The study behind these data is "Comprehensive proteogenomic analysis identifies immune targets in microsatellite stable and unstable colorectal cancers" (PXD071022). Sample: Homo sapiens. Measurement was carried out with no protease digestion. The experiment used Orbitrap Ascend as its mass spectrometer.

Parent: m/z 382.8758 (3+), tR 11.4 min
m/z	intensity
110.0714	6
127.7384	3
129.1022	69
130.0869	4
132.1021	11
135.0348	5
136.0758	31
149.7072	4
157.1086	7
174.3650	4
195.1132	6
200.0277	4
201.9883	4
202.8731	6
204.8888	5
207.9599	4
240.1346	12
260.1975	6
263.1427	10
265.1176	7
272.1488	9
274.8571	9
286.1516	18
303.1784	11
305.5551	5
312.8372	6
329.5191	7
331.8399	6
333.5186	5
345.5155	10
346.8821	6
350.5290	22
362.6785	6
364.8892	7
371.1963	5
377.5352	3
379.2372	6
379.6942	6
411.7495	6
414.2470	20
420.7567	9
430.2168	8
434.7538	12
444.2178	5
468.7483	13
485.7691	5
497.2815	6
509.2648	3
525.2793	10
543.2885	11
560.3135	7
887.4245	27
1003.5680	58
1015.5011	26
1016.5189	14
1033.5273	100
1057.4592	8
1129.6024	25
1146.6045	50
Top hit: REKEQSEKL
Confidence: strong
Monoisotopic mass: 1145.6041 Da | From protein: Espin (ESPN, B1AK53) | Species: Homo sapiens | Precursor neutral mass: 1145.606 Da
Peak identities:
* 132.10 = y1
* 260.20 = y2
* 263.14 = b4-H2O++
* 272.15 = b4++
* 286.15 = b2
* 379.69 = b6++
* 414.25 = b3
* 444.22 = b7++
* 525.28 = b4-H2O
* 543.29 = b4
* 887.42 = b7